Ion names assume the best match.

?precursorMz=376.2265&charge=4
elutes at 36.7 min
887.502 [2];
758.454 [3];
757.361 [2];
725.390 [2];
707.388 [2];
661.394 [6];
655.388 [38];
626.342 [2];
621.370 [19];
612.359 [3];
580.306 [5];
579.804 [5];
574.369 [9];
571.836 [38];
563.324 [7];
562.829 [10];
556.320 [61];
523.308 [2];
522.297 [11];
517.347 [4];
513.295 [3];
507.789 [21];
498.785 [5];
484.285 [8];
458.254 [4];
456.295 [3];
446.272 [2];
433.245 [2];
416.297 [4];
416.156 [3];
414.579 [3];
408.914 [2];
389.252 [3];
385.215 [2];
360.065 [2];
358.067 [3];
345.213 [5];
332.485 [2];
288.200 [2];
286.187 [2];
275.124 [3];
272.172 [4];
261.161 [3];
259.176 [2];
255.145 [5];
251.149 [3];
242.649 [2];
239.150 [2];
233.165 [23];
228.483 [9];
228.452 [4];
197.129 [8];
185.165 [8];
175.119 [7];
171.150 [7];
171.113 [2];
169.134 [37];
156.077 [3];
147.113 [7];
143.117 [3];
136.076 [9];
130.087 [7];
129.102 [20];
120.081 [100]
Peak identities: y1 147.113 | y3 416.297 | y4 517.347 | y4 2+ 259.176 | y5 574.369 | y6 661.394 | y7 758.454 | y8 887.502 | y9 2+ 522.297 | y10 2+ 571.836 | y11 2+ 621.370 | y11 3+ 414.579 | b2 261.161 | y1-H2O 129.102 | y1-NH3 130.087 | y2-NH3 286.187 | y9-H2O 2+ 513.295 | y10-H2O 2+ 562.829 | y10-NH3 2+ 563.324 | y11-H2O 2+ 612.359 | a2 233.165 | internal VVRE 484.285 | imm F 120.081
Best candidate: FIVVREPSGTLRK, 0.99
Mods: none; Formula: C68H116N20O18; Monoisotopic mass: 1500.8776 Da; Share of listed intensity explained: 49%; Backbone bonds with an ion: 10 of 12; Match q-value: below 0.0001; Source protein: Small ribosomal subunit protein mS22 (MRPS22, P82650); Position in protein: 171-183; Order taken from the database: F1-I2, L11-R12

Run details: Taxonomy: Homo sapiens. Sample details: strain: HEK-293T; material: nuclear extract; extract: mNeonGreen-Trap immunoprecipitation. Digested with trypsin. The peptide ions were fragmented by HCD; the mass spectrometer was Orbitrap Exploris 480.